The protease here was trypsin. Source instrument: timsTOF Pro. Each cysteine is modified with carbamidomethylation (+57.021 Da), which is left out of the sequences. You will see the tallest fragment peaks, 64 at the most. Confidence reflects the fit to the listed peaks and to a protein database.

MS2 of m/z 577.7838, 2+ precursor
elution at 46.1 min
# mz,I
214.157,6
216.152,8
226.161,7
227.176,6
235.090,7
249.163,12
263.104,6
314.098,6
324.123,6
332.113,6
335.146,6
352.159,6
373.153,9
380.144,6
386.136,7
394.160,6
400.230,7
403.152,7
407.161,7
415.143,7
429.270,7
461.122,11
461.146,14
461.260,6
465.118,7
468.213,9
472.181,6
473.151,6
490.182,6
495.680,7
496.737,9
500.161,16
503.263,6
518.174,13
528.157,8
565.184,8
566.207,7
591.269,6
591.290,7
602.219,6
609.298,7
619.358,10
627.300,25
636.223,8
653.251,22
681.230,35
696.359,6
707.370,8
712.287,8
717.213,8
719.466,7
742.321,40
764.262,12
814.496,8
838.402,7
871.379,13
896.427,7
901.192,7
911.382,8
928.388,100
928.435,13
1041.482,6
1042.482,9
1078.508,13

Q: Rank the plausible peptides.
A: LLGEDSEYTK
Confidence: 99%

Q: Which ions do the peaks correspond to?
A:
227.176,b2
380.144,int. SEY
394.160,int. EYT
609.298,y5-H2O
627.300,y5
742.321,y6
871.379,y7
928.388,y8
1041.482,y9

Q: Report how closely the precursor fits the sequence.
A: Since the calculated m/z is 577.7824, the error works out to +2.4 ppm.

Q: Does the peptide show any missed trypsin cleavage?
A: It has none.

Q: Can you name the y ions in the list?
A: y5, y6, y7, y8 and y9.

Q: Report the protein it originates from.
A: Leucine aminopeptidase 2 (lap2, O94544), residues 354 to 363.